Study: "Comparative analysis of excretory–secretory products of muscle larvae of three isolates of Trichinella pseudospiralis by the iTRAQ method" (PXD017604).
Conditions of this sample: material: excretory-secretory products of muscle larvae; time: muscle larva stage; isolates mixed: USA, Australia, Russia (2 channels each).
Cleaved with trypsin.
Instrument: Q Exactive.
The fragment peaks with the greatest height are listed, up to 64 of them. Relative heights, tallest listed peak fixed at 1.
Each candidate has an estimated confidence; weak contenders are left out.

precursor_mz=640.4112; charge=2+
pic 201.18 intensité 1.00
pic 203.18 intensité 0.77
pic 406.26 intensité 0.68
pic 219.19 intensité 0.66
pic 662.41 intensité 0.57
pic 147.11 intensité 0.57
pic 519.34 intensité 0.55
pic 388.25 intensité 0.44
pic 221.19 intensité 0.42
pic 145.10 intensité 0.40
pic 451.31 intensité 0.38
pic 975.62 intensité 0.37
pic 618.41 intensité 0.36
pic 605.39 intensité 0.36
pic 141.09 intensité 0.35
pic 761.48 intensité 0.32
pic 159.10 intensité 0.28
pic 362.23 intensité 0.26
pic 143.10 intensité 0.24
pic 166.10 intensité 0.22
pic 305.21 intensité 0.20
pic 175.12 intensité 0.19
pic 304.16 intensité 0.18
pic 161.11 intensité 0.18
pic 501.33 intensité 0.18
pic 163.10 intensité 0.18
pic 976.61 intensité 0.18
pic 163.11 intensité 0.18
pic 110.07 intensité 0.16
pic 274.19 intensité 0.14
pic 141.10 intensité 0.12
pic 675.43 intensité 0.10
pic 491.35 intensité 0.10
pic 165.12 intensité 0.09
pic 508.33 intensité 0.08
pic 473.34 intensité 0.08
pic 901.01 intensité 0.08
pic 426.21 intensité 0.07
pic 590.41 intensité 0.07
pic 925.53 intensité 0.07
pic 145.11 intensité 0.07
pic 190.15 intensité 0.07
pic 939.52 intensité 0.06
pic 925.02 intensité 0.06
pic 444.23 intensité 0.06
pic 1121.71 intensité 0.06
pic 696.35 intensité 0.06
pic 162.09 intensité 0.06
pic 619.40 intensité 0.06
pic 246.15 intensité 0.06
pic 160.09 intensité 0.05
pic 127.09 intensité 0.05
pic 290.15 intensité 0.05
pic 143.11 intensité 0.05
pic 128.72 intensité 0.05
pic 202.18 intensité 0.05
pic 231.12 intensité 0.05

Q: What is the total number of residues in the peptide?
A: A total of 7 residues.

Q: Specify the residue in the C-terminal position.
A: K = lysine.

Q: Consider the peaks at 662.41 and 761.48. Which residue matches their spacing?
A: Peak-to-peak difference 99.07; matches valine (V), residue mass 99.07.

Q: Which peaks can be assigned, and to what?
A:
  451.31 y1 +K(+304.21)
  508.33 y2 +G
  605.39 y3 +P
  662.41 y4 +G
  761.48 y5 +V
  406.26 b1 +(+304.21)-T
  519.34 b2 +I
  618.41 b3 +V
  675.43 b4 +G
  501.33 b2-H2O
  491.35 a2
  590.41 a3

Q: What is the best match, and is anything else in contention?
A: (+304.21)-TIVGPGK(+304.21) (0.99)

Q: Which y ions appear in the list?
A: y1, y2, y3, y4 and y5.

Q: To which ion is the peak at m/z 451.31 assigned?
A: m/z 451.31 is labelled y1, which refers to the last residue (K), charge 1+.

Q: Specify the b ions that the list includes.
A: b1, b2, b3 and b4.